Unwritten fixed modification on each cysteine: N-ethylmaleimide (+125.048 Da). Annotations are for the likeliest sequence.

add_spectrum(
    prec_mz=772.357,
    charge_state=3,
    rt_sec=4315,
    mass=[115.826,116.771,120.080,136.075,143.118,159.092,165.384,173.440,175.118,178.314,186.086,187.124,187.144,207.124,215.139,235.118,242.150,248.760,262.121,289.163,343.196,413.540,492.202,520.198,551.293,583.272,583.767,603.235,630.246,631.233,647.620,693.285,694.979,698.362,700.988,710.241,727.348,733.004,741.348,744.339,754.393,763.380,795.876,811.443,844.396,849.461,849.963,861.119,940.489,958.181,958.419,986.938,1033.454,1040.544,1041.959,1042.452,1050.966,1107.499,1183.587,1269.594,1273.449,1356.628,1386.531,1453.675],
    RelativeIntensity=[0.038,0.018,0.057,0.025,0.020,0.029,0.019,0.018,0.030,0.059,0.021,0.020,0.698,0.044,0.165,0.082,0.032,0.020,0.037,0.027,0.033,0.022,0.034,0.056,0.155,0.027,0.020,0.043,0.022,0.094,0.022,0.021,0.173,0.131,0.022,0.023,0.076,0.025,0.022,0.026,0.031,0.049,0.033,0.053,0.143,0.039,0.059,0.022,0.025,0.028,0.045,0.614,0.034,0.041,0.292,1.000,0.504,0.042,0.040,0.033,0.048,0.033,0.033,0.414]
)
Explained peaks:
mz,ion
120.080,immonium F
136.075,immonium Y
175.118,y1
186.086,int QG
187.144,a2
207.124,int PH-CO
215.139,b2
235.118,int PH
242.150,int LQ
289.163,y2
343.196,b3
520.198,int GCPH
551.293,y4
698.362,y5
727.348,y11²⁺
795.876,y12²⁺
811.443,y6
844.396,y13²⁺
940.489,y7
958.419,y14²⁺
986.938,y15²⁺
1041.959,y16-H2O²⁺
1042.452,y16-NH3²⁺
1050.966,y16²⁺
1107.499,y17²⁺
1269.594,y9
1356.628,y10
1453.675,y11
Top hit: TLQGCPHPSTCELFYVNR
Certainty: near certain
PTMs: only the fixed ones
Share of listed intensity explained: 79%
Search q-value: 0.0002
Stretches of unproven order: T10-C11, Y15-V16

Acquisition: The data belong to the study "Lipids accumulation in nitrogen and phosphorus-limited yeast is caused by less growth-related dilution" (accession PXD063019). Species in the dataset: Yarrowia lipolytica and Rhodotorula toruloides. Recorded for this sample: strain: IFO0880; material: cells; method: label-free data-dependent acquisition, Orbitrap Fusion Lumos. The proteins were cleaved with trypsin. The experiment used HCD for fragmentation.